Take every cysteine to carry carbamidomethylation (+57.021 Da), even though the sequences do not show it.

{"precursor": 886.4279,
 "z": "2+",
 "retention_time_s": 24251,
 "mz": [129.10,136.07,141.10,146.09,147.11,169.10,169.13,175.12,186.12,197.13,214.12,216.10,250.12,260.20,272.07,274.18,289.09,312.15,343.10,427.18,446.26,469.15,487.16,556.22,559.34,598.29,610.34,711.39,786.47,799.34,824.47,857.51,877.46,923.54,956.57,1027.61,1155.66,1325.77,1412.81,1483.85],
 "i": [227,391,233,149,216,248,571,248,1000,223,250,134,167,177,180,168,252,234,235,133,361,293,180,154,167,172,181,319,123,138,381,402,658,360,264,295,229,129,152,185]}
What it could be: {"FDSGAMENWGLILYR": 0.60, "another sequence or form": 0.40}
Precursor neutral mass: 1770.841 Da
Ion assignments: 175.12 is y1+, 136.07 is Y immonium
Probably co-isolated: QCASGLQAVANIIGEIK, charge 2, m/z 886.47; its peaks: 147.11 is y1+, 260.20 is y2+, 289.09 is b2+, 446.26 is y4+, 559.34 is y5+, 786.47 is y7+, 857.51 is y8+, 956.57 is y9+, 1027.61 is y10+, 1325.77 is y13+, 1412.81 is y14+, 1483.85 is y15+

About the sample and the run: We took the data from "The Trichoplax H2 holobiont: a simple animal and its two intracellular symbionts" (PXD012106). Organism of origin: Trichoplax sp. H2. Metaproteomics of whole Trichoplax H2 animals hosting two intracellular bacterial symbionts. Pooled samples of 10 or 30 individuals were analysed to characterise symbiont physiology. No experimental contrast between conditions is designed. Sample conditions: material: whole animals. Digest: trypsin. The peptide ions were fragmented by HCD; the mass spectrometer was Q Exactive.